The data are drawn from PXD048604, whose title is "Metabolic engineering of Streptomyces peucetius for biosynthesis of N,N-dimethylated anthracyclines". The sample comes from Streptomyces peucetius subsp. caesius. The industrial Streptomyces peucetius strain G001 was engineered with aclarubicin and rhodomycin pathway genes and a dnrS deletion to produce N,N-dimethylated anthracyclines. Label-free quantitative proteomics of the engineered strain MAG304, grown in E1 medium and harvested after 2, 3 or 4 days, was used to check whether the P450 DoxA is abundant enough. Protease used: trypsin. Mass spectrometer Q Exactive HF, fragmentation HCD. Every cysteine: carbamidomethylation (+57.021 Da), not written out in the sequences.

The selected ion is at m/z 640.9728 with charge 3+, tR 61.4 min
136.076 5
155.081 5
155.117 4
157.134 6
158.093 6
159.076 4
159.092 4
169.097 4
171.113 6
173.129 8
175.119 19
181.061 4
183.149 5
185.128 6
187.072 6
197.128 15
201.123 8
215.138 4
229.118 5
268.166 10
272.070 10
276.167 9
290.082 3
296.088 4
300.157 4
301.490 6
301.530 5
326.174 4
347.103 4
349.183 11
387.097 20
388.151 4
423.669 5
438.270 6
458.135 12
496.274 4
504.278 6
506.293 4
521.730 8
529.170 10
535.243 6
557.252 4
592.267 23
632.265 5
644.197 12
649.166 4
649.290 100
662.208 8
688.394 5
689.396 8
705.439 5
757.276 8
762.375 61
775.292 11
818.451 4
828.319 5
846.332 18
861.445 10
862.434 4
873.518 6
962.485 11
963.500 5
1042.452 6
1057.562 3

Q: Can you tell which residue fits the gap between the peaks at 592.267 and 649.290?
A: Gap 57.023: glycine (G), residue mass 57.021.

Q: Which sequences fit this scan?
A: ECDAADLALTVLGGGESSR, probability 0.99

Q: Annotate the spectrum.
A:
649.290: y7
762.375: y8
592.267: y6
387.097: b3-H2O
175.119: y1
846.332: b8
197.128: int. LT-H2O
644.197: b6-H2O
458.135: b4-H2O
349.183: y3
775.292: b7
962.485: y10
272.070: b2-H2O
529.170: b5-H2O
861.445: y9
662.208: b6
173.129: int. TV-CO
757.276: b7-H2O
201.123: int. TV
535.243: y5
157.134: int. LA-CO
185.128: int. LA
158.093: y1-NH3
1042.452: b10-H2O
187.072: int. DA
171.113: int. LG
632.265: y7-NH3
229.118: int. DL
828.319: b8-H2O
215.138: int. LT
159.076: int. DA-CO
347.103: int. CDA
300.157: int. ADL
290.082: b2
1057.562: y11-H2O

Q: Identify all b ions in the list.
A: b2, b6, b7 and b8.